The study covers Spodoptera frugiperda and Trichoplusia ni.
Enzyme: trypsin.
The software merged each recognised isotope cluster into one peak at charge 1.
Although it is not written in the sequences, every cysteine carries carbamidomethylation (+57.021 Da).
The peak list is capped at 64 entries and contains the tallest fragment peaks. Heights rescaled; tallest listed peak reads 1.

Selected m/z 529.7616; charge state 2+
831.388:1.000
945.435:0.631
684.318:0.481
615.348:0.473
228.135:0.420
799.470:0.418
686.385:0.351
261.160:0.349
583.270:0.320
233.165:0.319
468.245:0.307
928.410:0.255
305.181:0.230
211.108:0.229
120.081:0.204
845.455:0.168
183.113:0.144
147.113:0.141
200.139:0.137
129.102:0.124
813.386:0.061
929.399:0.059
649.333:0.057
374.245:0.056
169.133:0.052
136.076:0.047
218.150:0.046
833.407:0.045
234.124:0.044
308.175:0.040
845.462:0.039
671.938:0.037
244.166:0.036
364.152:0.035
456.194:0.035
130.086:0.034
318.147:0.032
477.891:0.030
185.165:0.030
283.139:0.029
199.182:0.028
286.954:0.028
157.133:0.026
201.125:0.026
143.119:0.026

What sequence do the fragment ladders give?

With a charge of 2+, the precursor at m/z 529.7616 amounts to 1057.509 Da as a neutral molecule.

With water plus a proton (19.018) as the starting point, the y ladder from the C-terminus reads:
y1 147.113: +128.095 = K
y2 218.150: +71.037 = A
y3 305.181: +87.031 = S
y4 468.245: +163.064 = Y
y5 583.270: +115.025 = D
y6 684.318: +101.048 = T
y7 831.388: +147.070 = F
y8 945.435: +114.047 = N
From the last y ion up to MH+: 113.08 = L/I

The matched sequence, LNFTDYSAK, has a theoretical mass of 1057.508 Da. The masses do not tell L from I, so that choice is not read from the ladders.

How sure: near certain
Peak annotations: 147.11 [y1 +K]; 218.15 [y2 +A]; 305.18 [y3 +S]; 468.25 [y4 +Y]; 583.27 [y5 +D]; 684.32 [y6 +T]; 831.39 [y7 +F]; 945.44 [y8 +N]; 228.14 [b2 +LN]; 129.10 [y1-H2O]; 130.09 [y1-NH3]; 201.13 [y2-NH3]; 928.41 [y8-NH3]; 211.11 [b2-NH3]; 200.14 [a2]; 364.15 [internal FTD]; 120.08 [Imm-F]; 136.08 [Imm-Y]